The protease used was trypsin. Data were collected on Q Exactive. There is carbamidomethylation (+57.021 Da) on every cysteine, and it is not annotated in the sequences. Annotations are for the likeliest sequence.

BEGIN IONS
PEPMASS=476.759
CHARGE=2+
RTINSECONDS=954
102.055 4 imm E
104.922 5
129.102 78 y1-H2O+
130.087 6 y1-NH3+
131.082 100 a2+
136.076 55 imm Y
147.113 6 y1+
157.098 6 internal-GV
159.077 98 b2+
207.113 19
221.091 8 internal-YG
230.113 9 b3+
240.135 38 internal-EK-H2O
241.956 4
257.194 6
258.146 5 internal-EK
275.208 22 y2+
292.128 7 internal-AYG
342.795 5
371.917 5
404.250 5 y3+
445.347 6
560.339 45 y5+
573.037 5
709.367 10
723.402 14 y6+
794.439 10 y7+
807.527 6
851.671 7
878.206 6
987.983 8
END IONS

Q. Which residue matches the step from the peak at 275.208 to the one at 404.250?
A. A residue mass of 129.043, that of glutamate (E), matches the observed gap of 129.042.

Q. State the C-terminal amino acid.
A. Lysine [K].

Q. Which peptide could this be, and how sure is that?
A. SAAYGVEKK 99%

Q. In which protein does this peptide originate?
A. Lipoprotein (TPHV1_290003, A0A0B7GZJ0, Treponema phagedenis), residues 129 to 137; the same sequence is also encoded elsewhere (other genes: 1).

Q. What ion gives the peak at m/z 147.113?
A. Identity of m/z 147.113: y1+ - the last residue (K), charge 1+.